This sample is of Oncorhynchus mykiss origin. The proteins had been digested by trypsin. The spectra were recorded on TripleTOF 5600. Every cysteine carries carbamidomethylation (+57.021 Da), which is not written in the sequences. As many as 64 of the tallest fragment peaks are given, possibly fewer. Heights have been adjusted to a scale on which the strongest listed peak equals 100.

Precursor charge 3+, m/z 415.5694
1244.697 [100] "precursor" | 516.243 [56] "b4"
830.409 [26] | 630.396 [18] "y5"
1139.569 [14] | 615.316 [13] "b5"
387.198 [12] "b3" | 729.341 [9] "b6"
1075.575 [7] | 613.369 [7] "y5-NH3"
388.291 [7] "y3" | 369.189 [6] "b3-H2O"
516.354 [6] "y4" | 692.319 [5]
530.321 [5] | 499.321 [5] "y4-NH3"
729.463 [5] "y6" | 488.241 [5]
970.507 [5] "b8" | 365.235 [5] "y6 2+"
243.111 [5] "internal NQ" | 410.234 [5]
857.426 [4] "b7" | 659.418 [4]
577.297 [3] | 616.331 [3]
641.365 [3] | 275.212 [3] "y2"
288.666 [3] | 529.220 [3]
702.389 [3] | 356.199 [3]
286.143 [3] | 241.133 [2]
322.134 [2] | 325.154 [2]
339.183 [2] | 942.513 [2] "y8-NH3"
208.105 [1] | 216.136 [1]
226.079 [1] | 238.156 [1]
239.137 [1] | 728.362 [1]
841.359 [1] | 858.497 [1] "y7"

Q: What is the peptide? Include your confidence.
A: RETEVNQLKK
Confidence: almost certain, 99%
Other possibilities: none

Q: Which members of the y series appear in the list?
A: y2, y3, y4, y5, y6 and y7.

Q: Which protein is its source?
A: Myosin-9 (LOC110486511, A0A8C7RA30), residues 1183 to 1192 (other genes whose proteins hold it: 3).

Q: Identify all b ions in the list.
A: b3, b4, b5, b6, b7 and b8.

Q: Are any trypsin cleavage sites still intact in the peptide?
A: 2 in total, after R1 and K9.